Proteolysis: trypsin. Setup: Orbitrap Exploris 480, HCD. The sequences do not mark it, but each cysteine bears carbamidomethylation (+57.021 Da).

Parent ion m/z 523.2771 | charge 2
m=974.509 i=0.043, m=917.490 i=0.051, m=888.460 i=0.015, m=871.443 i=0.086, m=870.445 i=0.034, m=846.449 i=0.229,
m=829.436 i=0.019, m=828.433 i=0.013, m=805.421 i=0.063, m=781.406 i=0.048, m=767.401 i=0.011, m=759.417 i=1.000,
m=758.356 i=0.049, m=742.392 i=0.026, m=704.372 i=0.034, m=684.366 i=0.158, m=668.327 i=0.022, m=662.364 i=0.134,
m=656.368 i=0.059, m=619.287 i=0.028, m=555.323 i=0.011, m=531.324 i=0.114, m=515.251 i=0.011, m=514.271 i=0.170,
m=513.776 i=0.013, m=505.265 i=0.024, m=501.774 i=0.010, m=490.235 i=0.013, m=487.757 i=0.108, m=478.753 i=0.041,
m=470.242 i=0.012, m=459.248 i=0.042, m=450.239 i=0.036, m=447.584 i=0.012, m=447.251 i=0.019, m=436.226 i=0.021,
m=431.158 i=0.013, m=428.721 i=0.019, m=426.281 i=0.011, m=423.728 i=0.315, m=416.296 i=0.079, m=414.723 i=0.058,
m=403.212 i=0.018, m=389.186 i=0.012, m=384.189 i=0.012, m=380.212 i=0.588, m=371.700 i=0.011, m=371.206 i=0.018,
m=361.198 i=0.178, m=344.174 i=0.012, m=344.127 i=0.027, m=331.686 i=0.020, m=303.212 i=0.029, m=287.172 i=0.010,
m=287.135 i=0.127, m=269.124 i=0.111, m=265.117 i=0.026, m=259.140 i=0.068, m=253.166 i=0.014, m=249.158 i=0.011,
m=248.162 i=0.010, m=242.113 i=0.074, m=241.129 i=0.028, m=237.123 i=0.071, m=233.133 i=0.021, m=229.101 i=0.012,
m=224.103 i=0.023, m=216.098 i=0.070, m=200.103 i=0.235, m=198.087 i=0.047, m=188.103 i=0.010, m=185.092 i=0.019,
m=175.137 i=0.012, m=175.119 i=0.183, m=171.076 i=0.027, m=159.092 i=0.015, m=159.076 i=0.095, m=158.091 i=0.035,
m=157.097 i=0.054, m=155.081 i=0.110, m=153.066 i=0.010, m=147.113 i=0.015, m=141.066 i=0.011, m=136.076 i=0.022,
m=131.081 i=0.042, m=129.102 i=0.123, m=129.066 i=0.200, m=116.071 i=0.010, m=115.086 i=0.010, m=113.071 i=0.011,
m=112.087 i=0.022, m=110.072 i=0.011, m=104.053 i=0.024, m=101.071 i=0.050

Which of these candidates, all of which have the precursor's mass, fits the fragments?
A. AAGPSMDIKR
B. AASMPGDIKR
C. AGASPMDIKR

The answer is C. b and y ion matches: 14 for A, 8 for B and 18 for C.

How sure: 99%
Matched peaks: y1 175.119; y2 303.212; y3 416.296; y4 531.324; y5 662.364; y5++ 331.686; y6 759.417; y6++ 380.212; y7 846.449; y7++ 423.728; y8 917.490; y8++ 459.248; y9 974.509; y9++ 487.757; b2 129.066; b3 200.103; b4 287.135; b5 384.189; y1-NH3 158.091; y6-NH3 742.392; y6-H2O++ 371.206; y6-NH3++ 371.700; y7-H2O 828.433; y7-H2O++ 414.723; y8-H2O++ 450.239; y9-H2O++ 478.753; b4-H2O 269.124; a2 101.071; a4 259.140; parent-H2O++ 514.271; internal AS-CO 131.081; internal AS-H2O 141.066; internal SP-CO 157.097; internal AS 159.076; internal SP 185.092; internal GAS-H2O 198.087; internal GAS 216.098; internal PM 229.101; internal PMD 344.127; internal SPMD 431.158; immonium M 104.053; immonium R-NH3 112.087